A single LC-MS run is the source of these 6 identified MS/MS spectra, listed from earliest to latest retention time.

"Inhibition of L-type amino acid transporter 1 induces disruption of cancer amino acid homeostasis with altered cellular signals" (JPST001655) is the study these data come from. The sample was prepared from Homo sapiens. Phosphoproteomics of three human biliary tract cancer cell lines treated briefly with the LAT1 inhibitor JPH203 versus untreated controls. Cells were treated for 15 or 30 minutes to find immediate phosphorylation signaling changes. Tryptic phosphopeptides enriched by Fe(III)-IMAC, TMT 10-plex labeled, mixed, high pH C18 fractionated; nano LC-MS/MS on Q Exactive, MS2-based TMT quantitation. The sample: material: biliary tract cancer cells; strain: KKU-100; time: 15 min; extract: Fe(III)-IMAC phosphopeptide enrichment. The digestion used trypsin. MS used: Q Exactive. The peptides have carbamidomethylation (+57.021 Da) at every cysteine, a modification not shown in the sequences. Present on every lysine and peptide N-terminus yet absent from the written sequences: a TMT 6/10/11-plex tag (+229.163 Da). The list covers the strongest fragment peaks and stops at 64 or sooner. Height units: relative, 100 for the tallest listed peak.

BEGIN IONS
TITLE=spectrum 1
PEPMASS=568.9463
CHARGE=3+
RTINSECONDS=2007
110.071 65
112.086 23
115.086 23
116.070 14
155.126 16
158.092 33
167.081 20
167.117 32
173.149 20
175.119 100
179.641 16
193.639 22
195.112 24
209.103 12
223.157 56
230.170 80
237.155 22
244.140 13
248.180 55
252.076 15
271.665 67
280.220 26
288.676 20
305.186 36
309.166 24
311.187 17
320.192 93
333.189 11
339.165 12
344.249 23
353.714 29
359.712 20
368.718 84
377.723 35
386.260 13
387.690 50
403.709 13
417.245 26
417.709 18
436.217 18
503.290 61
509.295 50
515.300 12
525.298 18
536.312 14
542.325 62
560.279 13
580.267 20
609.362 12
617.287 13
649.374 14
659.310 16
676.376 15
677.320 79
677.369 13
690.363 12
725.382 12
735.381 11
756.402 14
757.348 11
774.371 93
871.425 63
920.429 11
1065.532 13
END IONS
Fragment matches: 175.12 = y_1 +R, 436.22 = y_4 +SSS, 580.27 = y_6 +SG, 677.32 = y_7 +P, 339.17 = y_7++, 774.37 = y_8 +P, 387.69 = y_8++, 871.43 = y_9 +P, 1065.53 = y_11 +PP, 193.64 = b_1++ +R, 237.16 = b_2++ +S, 417.71 = b_5++ +S(+79.97)PP, 158.09 = y_1-NH3, 244.14 = y_2-H2O, 659.31 = y_7-H2O, 757.35 = y_8-NH3, 542.33 = b_3-H3PO4, 271.67 = b_3-H3PO4++, 320.19 = b_4-H3PO4++, 368.72 = b_5-H3PO4++, 417.25 = b_6-H3PO4++, 167.12 = internal PP-CO, 195.11 = internal PP, 112.09 = immonium R-NH3, 230.17 = cleaved tag
Top hit: RSS(+79.97)PPPPPSGSSSR
Estimated probability: 0.98
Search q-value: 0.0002

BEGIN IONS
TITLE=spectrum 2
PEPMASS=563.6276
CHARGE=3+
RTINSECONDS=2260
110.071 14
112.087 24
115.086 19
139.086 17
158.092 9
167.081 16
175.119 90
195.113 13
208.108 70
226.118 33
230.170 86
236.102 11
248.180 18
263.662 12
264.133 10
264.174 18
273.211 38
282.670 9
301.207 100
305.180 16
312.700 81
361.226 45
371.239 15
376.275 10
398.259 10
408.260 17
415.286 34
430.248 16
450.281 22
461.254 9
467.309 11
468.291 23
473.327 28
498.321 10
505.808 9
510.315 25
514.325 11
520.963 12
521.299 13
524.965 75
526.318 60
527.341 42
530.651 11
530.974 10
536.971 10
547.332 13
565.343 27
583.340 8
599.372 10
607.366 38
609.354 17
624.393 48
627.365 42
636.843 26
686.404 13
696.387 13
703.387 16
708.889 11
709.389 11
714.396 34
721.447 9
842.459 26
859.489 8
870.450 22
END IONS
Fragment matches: 175.12 = y_1 +R, 527.34 = y_4 +PVR, 264.17 = y_4++, 624.39 = y_5 +P, 312.70 = y_5++, 721.45 = y_6 +P, 361.23 = y_6++, 301.21 = b_1 +A, 398.26 = b_2 +P, 526.32 = b_3 +Q, 627.37 = b_4 +T, 714.40 = b_5 +S, 158.09 = y_1-NH3, 510.32 = y_4-NH3, 607.37 = y_5-NH3, 609.35 = b_4-H2O, 696.39 = b_5-H2O, 870.45 = b_7-H3PO4, 708.89 = b_12-H3PO4++, 273.21 = a_1, 498.32 = a_3, 599.37 = a_4, 686.40 = a_5, 195.11 = internal PP, 226.12 = internal PQ, 450.28 = internal PPVR, 547.33 = internal PPPVR, 112.09 = immonium R-NH3, 230.17 = cleaved tag, 709.39 = b_12-H3PO4++ iso1
Top hit: APQTSSS(+79.97)PPPVRR
Estimated probability: 0.85
Other candidates: APQTSS(+79.97)SPPPVRR - 0.10
The site of the modification is ambiguous.
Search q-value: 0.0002

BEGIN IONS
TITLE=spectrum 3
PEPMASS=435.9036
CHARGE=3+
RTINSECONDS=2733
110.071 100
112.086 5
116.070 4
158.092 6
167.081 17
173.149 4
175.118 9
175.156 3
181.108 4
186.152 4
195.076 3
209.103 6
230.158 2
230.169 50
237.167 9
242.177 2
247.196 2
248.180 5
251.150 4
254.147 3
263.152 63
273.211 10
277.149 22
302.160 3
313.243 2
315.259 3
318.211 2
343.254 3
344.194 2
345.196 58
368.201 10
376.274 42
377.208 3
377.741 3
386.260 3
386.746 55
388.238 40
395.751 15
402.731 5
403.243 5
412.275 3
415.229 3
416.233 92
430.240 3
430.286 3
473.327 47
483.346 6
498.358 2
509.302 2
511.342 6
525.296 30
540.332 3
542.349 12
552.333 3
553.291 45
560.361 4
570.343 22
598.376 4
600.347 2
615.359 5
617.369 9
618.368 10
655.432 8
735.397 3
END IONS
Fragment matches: 376.27 = y_1 +K, 473.33 = y_2 +P, 237.17 = y_2++, 377.21 = y_4++ +LS(+79.97), 345.20 = b_1 +D, 416.23 = b_2 +A, 553.29 = b_3 +H, 277.15 = b_3++, 542.35 = y_3-H3PO4, 655.43 = y_4-H3PO4, 735.40 = b_5-H3PO4, 368.20 = b_5-H3PO4++, 388.24 = a_2, 525.30 = a_3, 403.24 = p-H3PO4+++, 181.11 = internal AH-CO, 209.10 = internal AH, 251.15 = internal HL, 110.07 = immonium H, 230.17 = cleaved tag
Top hit: DAHLS(+79.97)PK
Estimated probability: 0.99
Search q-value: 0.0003

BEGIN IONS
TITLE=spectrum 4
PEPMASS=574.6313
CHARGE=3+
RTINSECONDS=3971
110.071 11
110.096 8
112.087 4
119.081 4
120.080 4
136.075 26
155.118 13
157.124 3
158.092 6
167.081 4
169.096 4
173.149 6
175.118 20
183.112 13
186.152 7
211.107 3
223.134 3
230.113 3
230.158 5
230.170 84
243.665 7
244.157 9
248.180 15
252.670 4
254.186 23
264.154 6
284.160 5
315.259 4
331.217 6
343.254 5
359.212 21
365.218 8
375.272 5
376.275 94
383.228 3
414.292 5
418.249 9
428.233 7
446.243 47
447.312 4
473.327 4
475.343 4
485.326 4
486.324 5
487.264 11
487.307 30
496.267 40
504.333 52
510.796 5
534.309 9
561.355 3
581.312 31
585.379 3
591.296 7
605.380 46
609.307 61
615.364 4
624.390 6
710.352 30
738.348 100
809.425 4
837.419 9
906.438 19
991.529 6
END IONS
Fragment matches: 376.28 = y_1 +K, 504.33 = y_2 +Q, 252.67 = y_2++, 605.38 = y_3 +T, 359.21 = b_1 +E, 446.24 = b_2 +S, 609.31 = b_3 +Y, 738.35 = b_4 +E, 837.42 = b_5 +V, 486.32 = y_2-H2O, 487.31 = y_2-NH3, 244.16 = y_2-NH3++, 428.23 = b_2-H2O, 591.30 = b_3-H2O, 906.44 = b_6-H3PO4, 331.22 = a_1, 418.25 = a_2, 581.31 = a_3, 710.35 = a_4, 809.43 = a_5, 230.11 = internal TQ, 136.08 = immonium Y, 230.17 = cleaved tag
Top hit: ESYEVS(+79.97)LTQK
Estimated probability: 0.99
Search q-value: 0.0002

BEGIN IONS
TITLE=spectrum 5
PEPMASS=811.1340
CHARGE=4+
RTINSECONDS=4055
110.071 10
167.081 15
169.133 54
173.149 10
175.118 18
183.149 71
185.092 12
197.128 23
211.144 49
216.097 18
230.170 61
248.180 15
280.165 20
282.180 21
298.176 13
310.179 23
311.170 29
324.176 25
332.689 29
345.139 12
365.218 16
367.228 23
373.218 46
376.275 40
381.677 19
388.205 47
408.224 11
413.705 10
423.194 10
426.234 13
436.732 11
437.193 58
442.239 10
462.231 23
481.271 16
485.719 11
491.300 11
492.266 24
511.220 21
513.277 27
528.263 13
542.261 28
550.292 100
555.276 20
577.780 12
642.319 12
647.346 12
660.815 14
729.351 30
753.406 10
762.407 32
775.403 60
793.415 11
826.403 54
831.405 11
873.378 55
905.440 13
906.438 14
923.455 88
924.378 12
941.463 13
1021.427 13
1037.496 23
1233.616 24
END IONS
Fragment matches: 175.12 = y_1 +R, 373.22 = y_3 +PT, 924.38 = y_8, 1021.43 = y_9 +P, 511.22 = y_9++, 367.23 = b_1 +H, 481.27 = b_3 +GG, 873.38 = b_6 +S(+79.97)PQ, 437.19 = b_6++, 485.72 = b_7++ +P, 542.26 = b_8++ +L, 577.78 = b_9++ +A, 442.24 = y_4-H3PO4, 513.28 = y_5-H3PO4, 642.32 = y_6-H3PO4, 729.35 = y_7-H3PO4, 826.40 = y_8-H3PO4, 413.71 = y_8-H3PO4++, 923.46 = y_9-H3PO4, 462.23 = y_9-H3PO4++, 1037.50 = y_10-H3PO4, 1233.62 = y_12-H3PO4, 550.29 = b_4-H3PO4, 647.35 = b_5-H3PO4, 324.18 = b_5-H3PO4++, 775.40 = b_6-H3PO4, 388.21 = b_6-H3PO4++, 436.73 = b_7-H3PO4++, 167.08 = internal PS-H2O, 169.13 = internal PV-CO, 183.15 = internal PL-CO, 185.09 = internal PS, 197.13 = internal PV, 211.14 = internal PL, 216.10 = internal SQ, 280.17 = internal PLS-H2O, 282.18 = internal PLA, 298.18 = internal PLS, 311.17 = internal PVN, 345.14 = internal SQE, 408.22 = internal PVNP, 426.23 = internal PLSQ, 555.28 = internal PLSQE, 110.07 = immonium H, 230.17 = cleaved tag
Top hit: HGGS(+79.97)PQPLATTPLSQEPVNPPSEAS(+79.97)PTR
Estimated probability: 0.99

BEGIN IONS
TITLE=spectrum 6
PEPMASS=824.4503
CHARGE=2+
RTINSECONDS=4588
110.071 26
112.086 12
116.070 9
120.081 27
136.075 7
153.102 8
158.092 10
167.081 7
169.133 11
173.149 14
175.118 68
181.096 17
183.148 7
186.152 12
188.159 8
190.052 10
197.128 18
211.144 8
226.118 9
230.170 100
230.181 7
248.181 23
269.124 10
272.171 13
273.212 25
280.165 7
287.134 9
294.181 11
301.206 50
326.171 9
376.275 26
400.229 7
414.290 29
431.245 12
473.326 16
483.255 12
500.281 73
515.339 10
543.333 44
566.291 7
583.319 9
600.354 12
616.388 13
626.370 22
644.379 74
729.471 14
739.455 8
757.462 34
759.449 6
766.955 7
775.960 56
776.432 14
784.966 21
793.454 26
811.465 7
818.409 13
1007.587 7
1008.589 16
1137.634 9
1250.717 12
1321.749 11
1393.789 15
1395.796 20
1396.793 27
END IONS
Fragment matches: 175.12 = y_1 +R, 500.28 = y_4 +PVE, 301.21 = b_1 +A, 414.29 = b_2 +L, 543.33 = b_3 +E, 644.38 = b_4 +T, 757.46 = b_5 +I, 158.09 = y_1-NH3, 287.13 = y_2-NH3, 483.26 = y_4-NH3, 583.32 = y_5-H3PO4, 793.45 = y_7-H3PO4, 1007.59 = y_9-H3PO4, 626.37 = b_4-H2O, 739.46 = b_5-H2O, 273.21 = a_1, 515.34 = a_3, 616.39 = a_4, 729.47 = a_5, 169.13 = internal PV-CO, 183.15 = internal IP-CO, 197.13 = internal PV, 211.14 = internal IP, 326.17 = internal PVE, 112.09 = immonium R-NH3, 230.17 = cleaved tag
Top hit: ALETIPIT(+79.97)PVER
Estimated probability: 0.99
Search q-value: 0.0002